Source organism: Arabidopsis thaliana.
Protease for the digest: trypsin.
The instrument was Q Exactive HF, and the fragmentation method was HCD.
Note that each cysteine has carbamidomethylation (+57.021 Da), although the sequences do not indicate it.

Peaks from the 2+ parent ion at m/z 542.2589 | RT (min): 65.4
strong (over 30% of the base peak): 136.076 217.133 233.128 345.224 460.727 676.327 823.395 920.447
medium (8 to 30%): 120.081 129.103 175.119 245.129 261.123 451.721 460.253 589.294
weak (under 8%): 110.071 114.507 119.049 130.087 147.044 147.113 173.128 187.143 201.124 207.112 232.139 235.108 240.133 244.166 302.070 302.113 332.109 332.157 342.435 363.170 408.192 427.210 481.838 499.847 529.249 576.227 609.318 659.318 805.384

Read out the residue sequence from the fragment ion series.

With a charge of 2+, the precursor at m/z 542.2589 amounts to 1082.503 Da as a neutral molecule.

y series, C-terminal end first, starting from the mass of water plus a proton (19.018):
y1 175.119: +156.101 = R
y2 232.139: +57.020 = G
y3 345.224: +113.085 = L/I
y4 460.253: +115.029 = D
y5 589.294: +129.041 = E
y6 676.327: +87.033 = S
y7 823.395: +147.068 = F
y8 920.447: +97.052 = P
Delta mass, final y ion to intact peptide (MH+): 163.06 = Y

The b series goes from the N-terminus, and its starting value is a proton (1.007):
b2 261.123: +260.116 = a gap consistent with L/I + M(+15.99), or P + Y
b3 408.192: +147.069 = F

For the matched peptide, YPFSEDLGR, the calculated mass is 1082.503 Da. These steps cannot tell L from I.

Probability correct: 99%
Peak annotations: 120.081 (immonium F), 136.076 (immonium Y), 175.119 (y1), 207.112 (internal FS-CO), 217.133 (internal PF-CO), 232.139 (y2), 233.128 (a2), 235.108 (internal FS), 245.129 (internal PF), 261.123 (b2), 332.109 (internal SED), 345.224 (y3), 408.192 (b3), 451.721 (y8-H2O^2), 460.253 (y4), 460.727 (y8^2), 576.227 (internal PFSED), 589.294 (y5), 676.327 (y6), 805.384 (y7-H2O), 823.395 (y7), 920.447 (y8)